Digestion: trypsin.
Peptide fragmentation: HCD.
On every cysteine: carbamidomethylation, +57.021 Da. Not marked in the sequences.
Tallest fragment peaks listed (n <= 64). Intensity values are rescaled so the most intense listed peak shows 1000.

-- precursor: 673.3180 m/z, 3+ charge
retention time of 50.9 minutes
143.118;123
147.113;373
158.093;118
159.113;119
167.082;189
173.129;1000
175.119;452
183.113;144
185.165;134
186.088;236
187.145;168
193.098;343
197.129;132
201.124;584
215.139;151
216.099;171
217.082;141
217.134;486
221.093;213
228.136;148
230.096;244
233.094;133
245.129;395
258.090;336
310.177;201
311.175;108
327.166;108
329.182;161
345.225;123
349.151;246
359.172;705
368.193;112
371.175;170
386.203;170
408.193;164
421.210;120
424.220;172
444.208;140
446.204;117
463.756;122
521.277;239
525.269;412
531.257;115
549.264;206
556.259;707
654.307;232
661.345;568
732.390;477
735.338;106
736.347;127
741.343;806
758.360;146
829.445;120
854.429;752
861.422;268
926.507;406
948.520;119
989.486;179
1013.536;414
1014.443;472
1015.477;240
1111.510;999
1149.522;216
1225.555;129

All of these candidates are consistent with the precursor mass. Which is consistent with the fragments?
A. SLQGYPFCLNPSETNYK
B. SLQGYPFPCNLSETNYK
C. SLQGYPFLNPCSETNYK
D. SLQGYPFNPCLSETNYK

Pick D, SLQGYPFNPCLSETNYK. Ion types: b and y; matched: 13 for A, 14 for B, 13 for C and 16 for D.

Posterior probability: 99%
Peak labels: {"a2": 173.13, "y9": 1111.51, "y6": 741.34, "y7": 854.43, "y9^2+": 556.26, "PFN internal": 359.17, "b2": 201.12, "PF-CO internal": 217.13, "y4": 525.27, "PF internal": 245.13, "y1": 147.11, "GY-CO internal": 193.10, "PC internal": 258.09, "QGY internal": 349.15, "PC-CO internal": 230.10, "QG internal": 186.09, "y5": 654.31, "GY internal": 221.09, "b5": 549.26, "y2": 310.18, "y3": 424.22, "TN internal": 216.10, "y6^2+": 371.18, "b4": 386.20, "YPF internal": 408.19, "b3": 329.18, "b2-H2O": 183.11, "SE internal": 217.08, "y10": 1225.56, "QG-CO internal": 158.09, "QGYP internal": 446.20, "b5-H2O": 531.26, "b4-H2O": 368.19, "b3-H2O": 311.18, "y12^2+": 735.34}